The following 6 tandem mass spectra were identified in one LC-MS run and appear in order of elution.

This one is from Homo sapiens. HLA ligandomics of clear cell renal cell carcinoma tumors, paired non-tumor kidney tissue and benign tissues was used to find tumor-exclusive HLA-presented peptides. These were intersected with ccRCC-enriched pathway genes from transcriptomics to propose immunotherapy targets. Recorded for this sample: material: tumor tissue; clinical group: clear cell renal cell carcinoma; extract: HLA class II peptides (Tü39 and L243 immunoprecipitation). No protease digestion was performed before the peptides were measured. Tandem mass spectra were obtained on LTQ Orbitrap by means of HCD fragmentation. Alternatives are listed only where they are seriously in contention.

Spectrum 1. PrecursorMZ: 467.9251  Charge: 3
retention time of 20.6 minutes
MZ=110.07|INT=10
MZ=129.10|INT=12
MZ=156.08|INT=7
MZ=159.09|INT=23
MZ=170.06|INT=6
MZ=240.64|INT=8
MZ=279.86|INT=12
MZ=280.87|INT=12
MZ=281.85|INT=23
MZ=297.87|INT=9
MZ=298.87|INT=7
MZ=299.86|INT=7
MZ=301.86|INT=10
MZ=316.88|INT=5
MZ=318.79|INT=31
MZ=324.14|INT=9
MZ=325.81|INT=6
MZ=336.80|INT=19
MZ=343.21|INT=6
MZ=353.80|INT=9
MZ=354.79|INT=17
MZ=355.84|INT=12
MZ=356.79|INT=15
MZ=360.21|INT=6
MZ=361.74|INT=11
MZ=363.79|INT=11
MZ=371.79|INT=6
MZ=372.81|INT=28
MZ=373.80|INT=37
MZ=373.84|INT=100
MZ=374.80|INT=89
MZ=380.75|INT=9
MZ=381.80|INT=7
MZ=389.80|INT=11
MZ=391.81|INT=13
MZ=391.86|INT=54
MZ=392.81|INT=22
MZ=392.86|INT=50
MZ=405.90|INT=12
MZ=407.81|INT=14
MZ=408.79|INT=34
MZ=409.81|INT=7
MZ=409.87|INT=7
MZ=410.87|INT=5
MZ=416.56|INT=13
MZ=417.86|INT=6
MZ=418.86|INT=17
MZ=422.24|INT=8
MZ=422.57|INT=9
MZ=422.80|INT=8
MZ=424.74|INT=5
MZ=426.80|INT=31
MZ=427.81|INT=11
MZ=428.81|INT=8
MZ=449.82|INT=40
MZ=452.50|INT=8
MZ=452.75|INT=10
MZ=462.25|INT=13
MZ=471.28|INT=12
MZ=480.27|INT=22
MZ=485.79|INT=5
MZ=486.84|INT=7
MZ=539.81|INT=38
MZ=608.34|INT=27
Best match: WHKRGGSLPARH
Certainty: strong, 90%
Other candidates: n/a
Elemental formula: C62H96N24O14
Calculated monoisotopic mass: 1400.7538 Da
Error: -0.2 ppm
Assignments: 156.08 y(1), 480.27 y(4), 240.64 y(4)++, 539.81 y(10)++, 360.21 y(10)+++, 405.90 y(11)+++, 324.14 b(2), 608.34 b(4), 452.75 b(8)-H2O++, 462.25 parent-NH3+++, 110.07 imm. H, 159.09 imm. W

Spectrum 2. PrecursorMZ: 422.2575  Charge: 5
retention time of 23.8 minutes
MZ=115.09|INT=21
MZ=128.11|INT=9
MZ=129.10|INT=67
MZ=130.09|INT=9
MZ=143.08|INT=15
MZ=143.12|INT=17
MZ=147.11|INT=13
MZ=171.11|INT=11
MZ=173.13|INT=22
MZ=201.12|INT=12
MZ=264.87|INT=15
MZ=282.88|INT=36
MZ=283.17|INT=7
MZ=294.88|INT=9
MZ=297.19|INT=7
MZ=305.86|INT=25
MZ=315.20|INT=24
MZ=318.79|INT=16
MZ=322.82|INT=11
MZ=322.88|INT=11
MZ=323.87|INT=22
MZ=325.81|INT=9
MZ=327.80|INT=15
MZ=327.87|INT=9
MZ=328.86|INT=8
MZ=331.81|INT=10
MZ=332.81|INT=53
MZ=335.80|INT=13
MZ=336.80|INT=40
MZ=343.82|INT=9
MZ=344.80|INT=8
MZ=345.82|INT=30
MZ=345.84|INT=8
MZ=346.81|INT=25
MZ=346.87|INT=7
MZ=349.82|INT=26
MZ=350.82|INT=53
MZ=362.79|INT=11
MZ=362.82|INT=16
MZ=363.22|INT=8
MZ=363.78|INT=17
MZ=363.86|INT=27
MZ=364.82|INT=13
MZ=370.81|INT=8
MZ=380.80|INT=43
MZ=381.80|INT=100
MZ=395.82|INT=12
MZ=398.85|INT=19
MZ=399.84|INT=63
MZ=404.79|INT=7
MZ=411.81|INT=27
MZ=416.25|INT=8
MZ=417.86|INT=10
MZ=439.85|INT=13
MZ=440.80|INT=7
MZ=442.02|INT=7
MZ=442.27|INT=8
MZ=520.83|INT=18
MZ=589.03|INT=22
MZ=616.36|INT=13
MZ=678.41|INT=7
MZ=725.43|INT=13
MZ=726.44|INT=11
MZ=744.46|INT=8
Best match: AAVTPGKKAAATPAKKTVTPAK
Certainty: strong, 90%
Other candidates: n/a
Elemental formula: C94H167N27O27
Calculated monoisotopic mass: 2106.2525 Da
Error: -0.6 ppm
Assignments: 147.11 y(1), 315.20 y(3), 416.25 y(4), 616.36 y(6), 744.46 y(7), 520.83 y(10)++, 589.03 y(18)+++, 143.08 b(2), 129.10 y(1)-H2O, 130.09 y(1)-NH3, 201.12 y(2)-NH3, 297.19 y(3)-H2O, 726.44 y(7)-H2O, 115.09 a(2)

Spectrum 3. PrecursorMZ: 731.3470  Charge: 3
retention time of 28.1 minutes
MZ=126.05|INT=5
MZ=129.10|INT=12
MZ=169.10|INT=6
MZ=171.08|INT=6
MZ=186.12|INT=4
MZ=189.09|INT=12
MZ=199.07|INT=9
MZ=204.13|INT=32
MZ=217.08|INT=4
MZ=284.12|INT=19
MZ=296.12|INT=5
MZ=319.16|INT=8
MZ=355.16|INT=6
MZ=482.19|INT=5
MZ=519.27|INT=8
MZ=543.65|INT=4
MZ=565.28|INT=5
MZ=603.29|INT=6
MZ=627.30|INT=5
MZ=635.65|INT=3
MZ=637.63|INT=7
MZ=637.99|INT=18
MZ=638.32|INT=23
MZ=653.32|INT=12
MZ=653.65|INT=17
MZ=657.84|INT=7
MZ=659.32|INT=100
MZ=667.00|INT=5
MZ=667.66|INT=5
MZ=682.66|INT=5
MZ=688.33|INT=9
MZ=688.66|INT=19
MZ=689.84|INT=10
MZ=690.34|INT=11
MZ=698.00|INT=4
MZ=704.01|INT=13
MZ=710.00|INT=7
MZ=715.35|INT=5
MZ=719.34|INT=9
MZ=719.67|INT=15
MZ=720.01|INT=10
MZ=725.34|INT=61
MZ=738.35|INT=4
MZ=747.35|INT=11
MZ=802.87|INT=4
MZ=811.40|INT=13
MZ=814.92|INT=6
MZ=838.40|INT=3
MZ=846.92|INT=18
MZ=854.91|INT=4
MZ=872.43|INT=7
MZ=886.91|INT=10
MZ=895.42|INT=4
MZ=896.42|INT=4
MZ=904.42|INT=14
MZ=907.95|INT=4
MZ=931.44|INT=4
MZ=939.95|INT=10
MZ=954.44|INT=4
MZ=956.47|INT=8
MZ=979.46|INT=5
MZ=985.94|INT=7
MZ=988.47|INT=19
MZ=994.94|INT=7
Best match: ESPADAKDAARDM(+15.99)NGKSLDGK
Certainty: very strong, 99%
Other candidates: n/a
Elemental formula: C87H146N28O36S
Calculated monoisotopic mass: 2191.0175 Da
Error: +0.8 ppm
Assignments: 204.13 y(2), 319.16 y(3), 519.27 y(5), 689.84 y(13)++, 747.35 y(14)++, 811.40 y(15)++, 846.92 y(16)++, 904.42 y(17)++, 939.95 y(18)++, 988.47 y(19)++, 659.32 y(19)+++, 688.33 y(20)+++, 217.08 b(2), 994.94 b(19)++, 129.10 y(1)-H2O, 186.12 y(2)-H2O, 657.84 y(13)-CH4SO++, 715.35 y(14)-CH4SO++, 738.35 y(14)-H2O++, 814.92 y(16)-CH4SO++, 838.40 y(16)-NH3++, 872.43 y(17)-CH4SO++, 895.42 y(17)-H2O++, 907.95 y(18)-CH4SO++, 931.44 y(18)-NH3++, 956.47 y(19)-CH4SO++, 979.46 y(19)-H2O++, 199.07 b(2)-H2O, 296.12 b(3)-H2O, 482.19 b(5)-H2O, 985.94 b(19)-H2O++, 189.09 a(2), 725.34 parent-H2O+++, 284.12 internal PAD, 355.16 internal PADA, 688.66 y(20)+++ isotope, 690.34 y(13)++ isotope

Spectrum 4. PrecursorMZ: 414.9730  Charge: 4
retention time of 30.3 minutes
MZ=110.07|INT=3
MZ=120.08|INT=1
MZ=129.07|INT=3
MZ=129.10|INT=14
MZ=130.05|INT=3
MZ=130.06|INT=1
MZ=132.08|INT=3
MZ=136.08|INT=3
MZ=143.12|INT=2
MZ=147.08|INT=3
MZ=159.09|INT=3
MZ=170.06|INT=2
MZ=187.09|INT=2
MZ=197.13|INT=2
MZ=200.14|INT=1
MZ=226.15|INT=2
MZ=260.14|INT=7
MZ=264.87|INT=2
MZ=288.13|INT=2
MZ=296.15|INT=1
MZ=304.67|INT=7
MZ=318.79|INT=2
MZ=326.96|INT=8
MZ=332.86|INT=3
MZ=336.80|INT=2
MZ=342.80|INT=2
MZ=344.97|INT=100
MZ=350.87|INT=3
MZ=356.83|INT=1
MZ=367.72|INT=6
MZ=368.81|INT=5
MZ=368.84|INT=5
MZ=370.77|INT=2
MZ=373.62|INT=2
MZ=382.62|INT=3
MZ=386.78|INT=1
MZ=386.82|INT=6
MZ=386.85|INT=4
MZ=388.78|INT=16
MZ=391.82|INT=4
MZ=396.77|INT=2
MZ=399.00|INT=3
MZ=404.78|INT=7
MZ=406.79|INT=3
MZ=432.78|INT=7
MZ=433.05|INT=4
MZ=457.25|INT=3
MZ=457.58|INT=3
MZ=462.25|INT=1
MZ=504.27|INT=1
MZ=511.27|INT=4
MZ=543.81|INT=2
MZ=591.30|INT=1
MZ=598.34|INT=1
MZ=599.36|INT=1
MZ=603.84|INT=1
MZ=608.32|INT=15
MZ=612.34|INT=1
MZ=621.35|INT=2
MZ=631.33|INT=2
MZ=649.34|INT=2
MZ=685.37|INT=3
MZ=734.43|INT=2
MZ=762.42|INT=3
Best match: TWYKRGGSLPARHQ
Certainty: strong, 90%
Other candidates: n/a
Elemental formula: C74H113N25O19
Calculated monoisotopic mass: 1655.8645 Da
Error: -0.9 ppm
Assignments: 147.08 y(1), 511.27 y(4), 608.32 y(5), 304.67 y(5)++, 603.84 y(11)++, 685.37 y(12)++, 457.25 y(12)+++, 288.13 b(2), 504.27 b(13)+++, 129.07 y(1)-H2O, 130.05 y(1)-NH3, 591.30 y(5)-NH3, 296.15 y(5)-NH3++, 260.14 a(2), 110.07 imm. H, 136.08 imm. Y, 159.09 imm. W, 457.58 y(12)+++ isotope

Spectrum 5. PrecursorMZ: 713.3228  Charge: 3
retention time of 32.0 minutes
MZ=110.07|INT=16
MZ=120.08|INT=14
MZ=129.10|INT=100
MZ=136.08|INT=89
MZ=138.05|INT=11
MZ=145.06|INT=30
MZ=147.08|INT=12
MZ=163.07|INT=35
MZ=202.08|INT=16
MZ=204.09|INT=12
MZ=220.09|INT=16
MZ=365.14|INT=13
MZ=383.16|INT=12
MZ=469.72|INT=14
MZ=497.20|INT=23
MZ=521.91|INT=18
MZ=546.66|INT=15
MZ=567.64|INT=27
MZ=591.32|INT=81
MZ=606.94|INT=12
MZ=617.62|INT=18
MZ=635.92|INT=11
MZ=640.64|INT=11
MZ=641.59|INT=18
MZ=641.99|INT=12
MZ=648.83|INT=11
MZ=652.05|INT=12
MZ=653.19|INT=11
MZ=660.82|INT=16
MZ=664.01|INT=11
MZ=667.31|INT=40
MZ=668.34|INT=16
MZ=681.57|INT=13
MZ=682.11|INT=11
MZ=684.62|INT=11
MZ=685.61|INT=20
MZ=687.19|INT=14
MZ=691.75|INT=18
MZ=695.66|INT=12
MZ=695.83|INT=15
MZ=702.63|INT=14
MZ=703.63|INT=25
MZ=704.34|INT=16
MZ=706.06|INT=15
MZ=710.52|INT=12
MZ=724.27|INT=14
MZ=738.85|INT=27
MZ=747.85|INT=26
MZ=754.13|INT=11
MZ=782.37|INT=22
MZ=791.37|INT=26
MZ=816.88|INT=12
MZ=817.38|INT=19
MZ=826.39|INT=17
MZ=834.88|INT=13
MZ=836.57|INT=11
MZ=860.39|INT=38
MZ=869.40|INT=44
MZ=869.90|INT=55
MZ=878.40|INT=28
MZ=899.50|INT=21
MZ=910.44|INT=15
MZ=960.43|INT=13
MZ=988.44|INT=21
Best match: FAKPRNQGGYGGSSSSSSYGSG
Certainty: strong, 90%
Other candidates: n/a
Elemental formula: C89H132N28O34
Calculated monoisotopic mass: 2136.9461 Da
Error: +0.2 ppm
Assignments: 163.07 y(2), 220.09 y(3), 383.16 y(4), 660.82 b(13)++, 704.34 b(14)++, 747.85 b(15)++, 791.37 b(16)++, 834.88 b(17)++, 878.40 b(18)++, 988.44 b(20)++, 145.06 y(2)-H2O, 202.08 y(3)-H2O, 365.14 y(4)-H2O, 738.85 b(15)-H2O++, 782.37 b(16)-H2O++, 869.40 b(18)-H2O++, 120.08 imm. F, 136.08 imm. Y, 869.90 b(18)-H2O++ isotope

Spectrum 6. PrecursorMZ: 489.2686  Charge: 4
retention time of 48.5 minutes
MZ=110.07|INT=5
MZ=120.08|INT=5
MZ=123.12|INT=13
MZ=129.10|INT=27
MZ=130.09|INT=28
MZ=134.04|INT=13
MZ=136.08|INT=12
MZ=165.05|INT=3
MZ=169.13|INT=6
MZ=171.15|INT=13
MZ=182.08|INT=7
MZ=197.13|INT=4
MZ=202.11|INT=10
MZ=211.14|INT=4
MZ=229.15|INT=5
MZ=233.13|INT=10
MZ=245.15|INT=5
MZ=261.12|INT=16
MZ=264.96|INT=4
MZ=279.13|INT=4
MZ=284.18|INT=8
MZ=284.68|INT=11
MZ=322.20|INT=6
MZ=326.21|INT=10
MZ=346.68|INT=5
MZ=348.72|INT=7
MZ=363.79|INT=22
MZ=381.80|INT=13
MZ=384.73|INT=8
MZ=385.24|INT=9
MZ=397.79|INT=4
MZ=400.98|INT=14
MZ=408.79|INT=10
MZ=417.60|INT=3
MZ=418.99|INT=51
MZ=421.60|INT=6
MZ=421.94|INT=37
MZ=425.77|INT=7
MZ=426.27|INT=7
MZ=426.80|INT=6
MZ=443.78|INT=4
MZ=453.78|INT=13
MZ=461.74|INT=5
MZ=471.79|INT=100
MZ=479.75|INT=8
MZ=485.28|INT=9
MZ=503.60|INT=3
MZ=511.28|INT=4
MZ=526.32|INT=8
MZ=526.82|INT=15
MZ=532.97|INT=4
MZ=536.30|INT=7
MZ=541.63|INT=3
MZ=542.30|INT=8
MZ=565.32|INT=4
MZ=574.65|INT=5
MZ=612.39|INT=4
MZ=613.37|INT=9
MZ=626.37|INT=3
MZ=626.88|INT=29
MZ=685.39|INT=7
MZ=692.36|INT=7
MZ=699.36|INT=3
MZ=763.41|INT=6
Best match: GQKQIWRIEGSNKVPVD
Certainty: strong, 90%
Other candidates: n/a
Elemental formula: C86H140N26O26
Calculated monoisotopic mass: 1953.0432 Da
Error: +1.1 ppm
Assignments: 134.04 y(1), 699.36 b(12)++, 763.41 b(13)++, 542.30 b(14)+++, 574.65 b(15)+++